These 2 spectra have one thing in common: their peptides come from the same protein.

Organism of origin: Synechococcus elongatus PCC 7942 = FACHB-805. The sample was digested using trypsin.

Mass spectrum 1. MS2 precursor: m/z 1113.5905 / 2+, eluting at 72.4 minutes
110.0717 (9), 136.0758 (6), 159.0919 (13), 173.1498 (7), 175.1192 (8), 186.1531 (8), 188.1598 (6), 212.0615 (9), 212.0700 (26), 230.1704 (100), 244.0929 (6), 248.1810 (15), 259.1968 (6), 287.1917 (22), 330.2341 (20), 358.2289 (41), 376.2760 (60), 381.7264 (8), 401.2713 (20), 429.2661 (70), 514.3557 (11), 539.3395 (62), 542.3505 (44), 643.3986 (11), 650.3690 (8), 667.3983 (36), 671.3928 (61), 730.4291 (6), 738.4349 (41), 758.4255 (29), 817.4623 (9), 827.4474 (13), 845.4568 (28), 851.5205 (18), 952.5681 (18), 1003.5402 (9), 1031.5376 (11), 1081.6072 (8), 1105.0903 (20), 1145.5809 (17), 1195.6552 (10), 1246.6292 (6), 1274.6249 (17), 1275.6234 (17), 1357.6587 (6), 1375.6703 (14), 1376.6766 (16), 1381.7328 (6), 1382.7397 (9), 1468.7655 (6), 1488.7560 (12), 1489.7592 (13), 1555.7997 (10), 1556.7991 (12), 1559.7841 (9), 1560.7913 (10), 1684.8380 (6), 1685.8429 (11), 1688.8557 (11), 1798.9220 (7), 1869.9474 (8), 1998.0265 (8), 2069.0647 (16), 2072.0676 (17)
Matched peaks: y1 +K[TMT6plex] at 376.2760, y2 +Y at 539.3395, y3 +Q at 667.3983, y4 +A at 738.4349, y5 +L at 851.5205, y6 +T at 952.5681, y7 +E at 1081.6072, y8 +N at 1195.6552, y9 +W at 1381.7328, y10 +S at 1468.7655, y11 +S at 1555.7997, y12 +E at 1684.8380, b1 +[TMT6plex]-G at 287.1917, b2 +A at 358.2289, b3 +A at 429.2661, b4 +L at 542.3505, b5 +E at 671.3928, b6 +S at 758.4255, b7 +S at 845.4568, b8 +W at 1031.5376, b9 +N at 1145.5809, b10 +E at 1274.6249, b11 +T at 1375.6703, b12 +L at 1488.7560, b13 +A at 1559.7841, y3-NH3 at 650.3690, b7-H2O at 827.4474, b11-H2O at 1357.6587, a1 at 259.1968, a2 at 330.2341, a3 at 401.2713, a4 at 514.3557, a5 at 643.3986, a6 at 730.4291, a7 at 817.4623, a8 at 1003.5402, a10 at 1246.6292, parent-NH3^2 at 1105.0903, internal-NE at 244.0929, Y immonium at 136.0758, W immonium at 159.0919, intact tag at 230.1704, b10+i at 1275.6234, b11+i at 1376.6766, y9+i at 1382.7397, b12+i at 1489.7592, y11+i at 1556.7991, b13+i at 1560.7913, y12+i at 1685.8429
First choice: [TMT6plex]-GAALESSWNETLAQYK[TMT6plex]
Match probability: 0.99
Could also be: -

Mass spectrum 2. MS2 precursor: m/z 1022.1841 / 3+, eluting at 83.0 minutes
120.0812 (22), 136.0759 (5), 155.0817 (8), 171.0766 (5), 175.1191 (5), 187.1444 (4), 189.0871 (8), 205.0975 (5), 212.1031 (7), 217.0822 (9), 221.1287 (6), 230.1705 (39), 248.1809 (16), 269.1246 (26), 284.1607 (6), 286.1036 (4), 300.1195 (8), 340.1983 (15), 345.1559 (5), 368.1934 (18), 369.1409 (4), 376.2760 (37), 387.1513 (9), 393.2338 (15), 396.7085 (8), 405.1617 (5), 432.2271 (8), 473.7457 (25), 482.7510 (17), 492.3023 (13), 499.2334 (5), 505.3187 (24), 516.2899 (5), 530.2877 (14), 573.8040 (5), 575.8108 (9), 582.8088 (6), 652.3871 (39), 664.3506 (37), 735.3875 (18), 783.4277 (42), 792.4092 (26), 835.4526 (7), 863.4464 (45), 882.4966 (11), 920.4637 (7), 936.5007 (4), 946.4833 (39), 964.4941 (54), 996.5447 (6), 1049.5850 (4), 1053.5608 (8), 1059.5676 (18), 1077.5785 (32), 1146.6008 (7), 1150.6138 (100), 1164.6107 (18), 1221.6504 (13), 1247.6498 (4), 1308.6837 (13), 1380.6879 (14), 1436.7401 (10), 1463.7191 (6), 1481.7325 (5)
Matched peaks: y1 +K[TMT6plex] at 376.2760, y2 +E at 505.3187, y3 +F at 652.3871, y4 +M at 783.4277, y5 +V at 882.4966, y6 +N at 996.5447, y7 +G at 1053.5608, y8 +P at 1150.6138, y8^2 at 575.8108, y9 +A at 1221.6504, y10 +S at 1308.6837, y12 +GA at 1436.7401, b1 +[TMT6plex]-Y at 393.2338, b2 +V at 492.3023, b4 +GD at 664.3506, b5 +A at 735.3875, b6 +G at 792.4092, b7 +A at 863.4464, b8 +T at 964.4941, b9 +I at 1077.5785, b10 +S at 1164.6107, b12 +TD at 1380.6879, b13 +T at 1481.7325, b8-H2O at 946.4833, b9-H2O at 1059.5676, b10-H2O at 1146.6008, b11-H2O at 1247.6498, b13-H2O at 1463.7191, a7 at 835.4526, a8 at 936.5007, a9 at 1049.5850, internal-PG at 155.0817, internal-ST-H2O at 171.0766, internal-ST at 189.0871, internal-FG at 205.0975, internal-TD at 217.0822, internal-PGN at 269.1246, internal-PGNV at 368.1934, internal-STDT at 405.1617, internal-PGNVM at 499.2334, F immonium at 120.0812, Y immonium at 136.0759, intact tag at 230.1705
First choice: [TMT6plex]-YVGDAGATISTDTFGASAPGNVMFEK[TMT6plex]
Match probability: 0.99
Could also be: -

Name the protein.
Transketolase (Synpcc7942_0538, Q31QU9).

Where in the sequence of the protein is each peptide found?
GAALESSWNETLAQYK (308-323), YVGDAGATISTDTFGASAPGNVMFEK (626-651).

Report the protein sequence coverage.
Of 668 residues, they cover 42 (6%).